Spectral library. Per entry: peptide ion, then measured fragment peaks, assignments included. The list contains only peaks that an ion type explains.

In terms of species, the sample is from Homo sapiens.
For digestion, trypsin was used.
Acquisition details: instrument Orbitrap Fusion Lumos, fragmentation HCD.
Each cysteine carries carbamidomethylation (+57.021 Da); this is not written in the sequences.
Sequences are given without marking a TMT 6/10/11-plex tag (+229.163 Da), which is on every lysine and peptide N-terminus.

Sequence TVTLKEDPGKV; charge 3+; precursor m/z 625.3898
-----
	230.170 0.212 [cleaved tag]
	303.223 0.022 [a1]
	331.218 0.060 [b1]
	430.288 0.047 [b2]
	475.344 0.034 [y2]
	501.343 0.037 [b5²⁺]
	512.341 0.024 [int. PGK]
	531.337 0.048 [b3]
	532.363 0.024 [y3]
	565.865 0.058 [b6²⁺]
	602.340 0.017 [int. KED]
	614.375 0.027 [b7-H2O²⁺]
	615.878 0.023 [y7²⁺]
	619.388 0.053 [parent-H2O³⁺]
	623.378 1.000 [b7²⁺]
	629.419 0.718 [y4]
	644.418 0.028 [b4]
	672.419 0.020 [y8²⁺]
	715.416 0.015 [int. LKED]
	722.944 0.048 [y9²⁺]
	744.448 0.042 [y5]
	772.479 0.052 [y10²⁺]
	873.493 0.035 [y6]
	1245.743 0.062 [b7]
-----
ID confidence: high

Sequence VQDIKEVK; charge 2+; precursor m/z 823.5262
-----
	230.170 1.000 [cleaved tag]
	301.244 0.201 [a1]
	329.239 0.248 [b1]
	376.278 0.352 [y1]
	457.299 0.191 [b2]
	475.347 0.208 [y2]
	537.871 0.453 [y5²⁺]
	572.327 0.637 [b3]
	586.367 0.115 [b6²⁺]
	604.390 0.149 [y3]
	635.899 0.169 [b7²⁺]
	659.412 0.197 [y7²⁺]
	685.422 0.091 [b4]
	814.528 0.089 [parent-H2O²⁺]
	961.641 0.249 [y4]
	1042.677 0.150 [b5]
	1074.736 0.413 [y5]
	1171.714 0.273 [b6]
	1189.756 0.224 [y6]
	1270.776 0.126 [b7]
	1317.825 0.227 [y7]
-----
ID confidence: high

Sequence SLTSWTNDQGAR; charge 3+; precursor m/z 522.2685
-----
	158.092 0.137 [y1-NH3]
	159.091 0.887 [Imm-W]
	175.119 0.610 [y1]
	230.170 1.000 [cleaved tag]
	303.178 0.201 [y3]
	317.201 0.224 [b1]
	414.211 0.154 [y4-NH3]
	430.286 0.334 [b2]
	431.236 0.609 [y4]
	513.324 0.132 [b3-H2O]
	531.335 0.498 [b3]
	546.263 0.311 [y5]
	600.357 0.385 [b4-H2O]
	618.365 0.836 [b4]
	643.278 0.162 [y6-NH3]
	660.305 0.494 [y6]
	761.356 0.582 [y7]
-----
ID confidence: high

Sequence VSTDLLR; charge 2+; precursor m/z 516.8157
-----
	158.093 0.084 [y1-NH3]
	175.119 0.523 [y1]
	230.170 0.332 [cleaved tag]
	271.177 0.090 [y2-NH3]
	288.203 0.048 [y2]
	301.244 0.089 [a1]
	304.113 0.029 [int. STD]
	329.239 0.117 [b1]
	384.261 0.029 [y3-NH3]
	401.288 0.509 [y3]
	416.272 0.037 [b2]
	507.812 0.067 [parent-H2O²⁺]
	614.330 0.022 [b4-H2O]
	617.361 0.052 [y5]
	632.345 1.000 [b4]
	704.394 0.171 [y6]
	717.437 0.043 [a5]
	745.429 0.448 [b5]
-----
ID confidence: high

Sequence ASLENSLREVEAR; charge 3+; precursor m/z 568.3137
-----
	158.092 0.101 [y1-NH3]
	175.119 0.253 [y1]
	229.129 0.070 [y2-NH3]
	230.170 0.122 [cleaved tag]
	246.156 0.882 [y2]
	273.212 0.044 [a1]
	301.208 0.064 [b1]
	371.697 0.035 [y6-NH3²⁺]
	375.200 0.063 [y3]
	388.240 0.130 [b2]
	436.751 0.041 [y7²⁺]
	473.331 0.038 [a3]
	474.267 0.126 [y4]
	480.268 0.028 [y8²⁺]
	501.324 0.198 [b3]
	528.777 0.051 [y9-NH3²⁺]
	537.289 0.234 [y9²⁺]
	550.817 0.093 [b8²⁺]
	562.311 0.103 [parent-H2O³⁺]
	585.301 0.054 [y5-H2O]
	602.371 0.041 [a4]
	603.310 0.200 [y5]
	606.824 0.028 [b9-NH3²⁺]
	615.340 0.170 [b9²⁺]
	630.366 0.336 [b4]
	664.872 0.139 [b10²⁺]
	701.868 0.135 [y12²⁺]
	720.884 0.039 [b11-NH3²⁺]
	729.394 1.000 [b11²⁺]
	742.384 0.219 [y6-NH3]
	744.407 0.156 [b5]
	764.908 0.184 [b12²⁺]
	803.442 0.036 [a6]
	813.431 0.059 [b6-H2O]
	831.442 0.139 [b6]
	855.467 0.081 [y7-NH3]
	942.499 0.068 [y8-NH3]
	1056.542 0.067 [y9-NH3]
	1185.587 0.039 [y10-NH3]
-----
ID confidence: high

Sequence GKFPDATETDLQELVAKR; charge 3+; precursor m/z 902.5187
-----
	175.118 0.508 [y1]
	230.169 0.808 [cleaved tag]
	396.262 0.191 [b3²⁺]
	408.287 0.192 [y5²⁺]
	502.303 1.000 [b5²⁺]
	537.818 0.124 [b6²⁺]
	588.352 0.153 [b7²⁺]
	593.379 0.993 [y8²⁺]
	603.421 0.205 [y3]
	644.455 0.347 [b2]
	652.865 0.166 [b8²⁺]
	701.414 0.193 [y10²⁺]
	702.482 0.134 [y4]
	760.903 0.791 [b10²⁺]
	761.404 0.976 [b10²⁺ isotope]
	763.518 0.203 [a3]
	791.520 0.270 [b3]
	815.569 0.200 [y5]
	817.444 0.362 [b11²⁺]
	851.981 0.384 [y13²⁺]
	852.484 0.483 [y13²⁺ isotope]
	896.854 0.466 [parent-NH3³⁺]
	897.180 0.957 [parent-NH3³⁺ isotope]
	944.598 0.365 [y6]
	946.006 0.185 [b13²⁺]
	946.500 0.395 [b13²⁺ isotope]
	958.030 0.199 [y15²⁺]
	958.523 0.290 [y15²⁺ isotope]
	1003.588 0.455 [b5]
	1072.652 0.243 [y7]
	1185.734 0.381 [y8]
	1266.199 0.330 [b17²⁺]
	1520.801 0.181 [b10]
	1521.795 0.235 [b10 isotope]
-----
ID confidence: high